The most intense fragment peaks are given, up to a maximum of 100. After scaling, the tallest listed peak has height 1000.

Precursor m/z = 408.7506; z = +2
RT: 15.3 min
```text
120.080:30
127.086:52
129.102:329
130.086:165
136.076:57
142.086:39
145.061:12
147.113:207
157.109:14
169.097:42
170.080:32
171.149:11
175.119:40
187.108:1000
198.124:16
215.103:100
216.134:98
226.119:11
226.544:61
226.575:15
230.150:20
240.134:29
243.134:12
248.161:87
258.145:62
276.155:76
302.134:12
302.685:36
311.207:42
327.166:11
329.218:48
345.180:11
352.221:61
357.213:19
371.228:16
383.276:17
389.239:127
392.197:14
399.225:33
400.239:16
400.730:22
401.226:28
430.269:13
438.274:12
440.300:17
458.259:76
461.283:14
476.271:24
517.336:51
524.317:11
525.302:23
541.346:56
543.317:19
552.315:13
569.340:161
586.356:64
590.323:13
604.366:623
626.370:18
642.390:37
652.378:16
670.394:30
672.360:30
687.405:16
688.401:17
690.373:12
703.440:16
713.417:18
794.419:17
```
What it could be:
  RIIGETK, tentative
  RLIGETK, tentative
Leucine and isoleucine cannot be told apart here.
Fragment assignments for the first candidate: 147.113 = y1+ +K, 248.161 = y2+ +T, 383.276 = b3+ +RII, 440.300 = b4+ +G, 569.340 = b5+ +E, 670.394 = b6+ +T, 129.102 = y1-H2O+, 130.086 = y1-NH3+, 230.150 = y2-H2O+, 552.315 = b5-NH3+, 652.378 = b6-H2O+, 541.346 = a5+, 642.390 = a6+, 400.239 = precursor-NH3++

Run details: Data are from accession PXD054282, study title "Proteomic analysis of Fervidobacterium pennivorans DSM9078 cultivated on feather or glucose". This sample is of Fervidobacterium pennivorans DSM 9078 origin. The sample: strain: DSM 9078; genome: CP003260. Digestion of the proteins employed trypsin. Source instrument: Orbitrap Exploris 480.